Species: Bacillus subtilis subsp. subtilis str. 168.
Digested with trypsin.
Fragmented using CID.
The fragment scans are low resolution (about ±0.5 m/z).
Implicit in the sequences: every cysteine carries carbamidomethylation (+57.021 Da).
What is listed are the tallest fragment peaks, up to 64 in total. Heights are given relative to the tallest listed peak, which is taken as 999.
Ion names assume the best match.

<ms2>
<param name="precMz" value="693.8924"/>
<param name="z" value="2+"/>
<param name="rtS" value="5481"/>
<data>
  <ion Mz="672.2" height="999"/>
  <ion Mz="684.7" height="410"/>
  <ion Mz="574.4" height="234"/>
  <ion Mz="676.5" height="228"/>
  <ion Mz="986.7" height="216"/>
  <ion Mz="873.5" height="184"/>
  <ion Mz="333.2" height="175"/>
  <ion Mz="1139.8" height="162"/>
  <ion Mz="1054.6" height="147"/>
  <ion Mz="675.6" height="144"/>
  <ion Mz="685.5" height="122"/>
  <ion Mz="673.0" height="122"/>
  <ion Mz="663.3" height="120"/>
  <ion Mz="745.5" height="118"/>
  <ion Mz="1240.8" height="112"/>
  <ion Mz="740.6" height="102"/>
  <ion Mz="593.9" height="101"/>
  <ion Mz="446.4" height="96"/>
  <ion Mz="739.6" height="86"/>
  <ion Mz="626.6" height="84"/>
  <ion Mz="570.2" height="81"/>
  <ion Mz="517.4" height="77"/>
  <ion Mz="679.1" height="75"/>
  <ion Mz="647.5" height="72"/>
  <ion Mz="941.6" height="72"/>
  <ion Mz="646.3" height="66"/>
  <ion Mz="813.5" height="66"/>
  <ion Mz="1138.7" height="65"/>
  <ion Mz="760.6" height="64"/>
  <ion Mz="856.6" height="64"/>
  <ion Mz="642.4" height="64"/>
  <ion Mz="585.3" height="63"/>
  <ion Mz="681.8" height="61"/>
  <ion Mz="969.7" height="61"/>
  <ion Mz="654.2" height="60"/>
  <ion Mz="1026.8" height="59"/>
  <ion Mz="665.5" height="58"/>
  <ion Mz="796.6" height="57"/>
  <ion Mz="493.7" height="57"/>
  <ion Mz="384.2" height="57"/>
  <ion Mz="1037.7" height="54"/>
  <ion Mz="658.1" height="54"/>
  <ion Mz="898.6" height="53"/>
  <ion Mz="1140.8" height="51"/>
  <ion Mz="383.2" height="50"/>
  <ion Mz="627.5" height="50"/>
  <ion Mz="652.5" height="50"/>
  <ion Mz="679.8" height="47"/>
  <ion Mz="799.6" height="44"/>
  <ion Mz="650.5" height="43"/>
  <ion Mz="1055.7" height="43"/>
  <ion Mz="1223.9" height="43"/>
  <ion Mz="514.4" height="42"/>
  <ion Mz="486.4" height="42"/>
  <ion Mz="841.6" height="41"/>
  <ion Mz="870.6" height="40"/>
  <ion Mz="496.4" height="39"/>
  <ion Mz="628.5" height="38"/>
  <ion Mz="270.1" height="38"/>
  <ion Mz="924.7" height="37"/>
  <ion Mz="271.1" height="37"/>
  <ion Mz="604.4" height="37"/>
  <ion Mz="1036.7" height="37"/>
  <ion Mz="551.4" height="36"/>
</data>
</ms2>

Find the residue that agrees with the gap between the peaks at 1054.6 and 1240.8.
The observed gap, 186.2, agrees with the residue mass of tryptophan (W), 186.1.

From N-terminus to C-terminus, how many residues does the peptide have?
Length: 12 residues.

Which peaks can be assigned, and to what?
y2+: 333.2
y3+: 446.4
y4+: 517.4
y5+: 574.4
y6+: 745.5
y7+: 873.5
y8+: 986.7
y10++: 593.9
b5+: 514.4
b6+: 642.4
b7+: 813.5
b8+: 870.6
b9+: 941.6
b10+: 1054.6
b11+: 1240.8
y7-NH3+: 856.6
y8-NH3+: 969.7
b3-H2O+: 270.1
b4-H2O+: 383.2
b5-H2O+: 496.4
b7-NH3+: 796.6
b10-H2O+: 1036.7
b10-NH3+: 1037.7
a5+: 486.4
precursor-H2O++: 684.7
b10+ iso1: 1055.7

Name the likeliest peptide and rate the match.
* AESILQK[Carbamyl]GAIWK	90%

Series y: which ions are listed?
y2, y3, y4, y5, y6, y7, y8 and y10.

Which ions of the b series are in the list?
b5, b6, b7, b8, b9, b10 and b11.

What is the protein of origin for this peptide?
Uncharacterized oxidoreductase YkwC (ykwC, O34948), residues 38 to 49.

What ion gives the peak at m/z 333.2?
m/z 333.2 represents y2+, namely the last 2 residues (WK), charge 1+.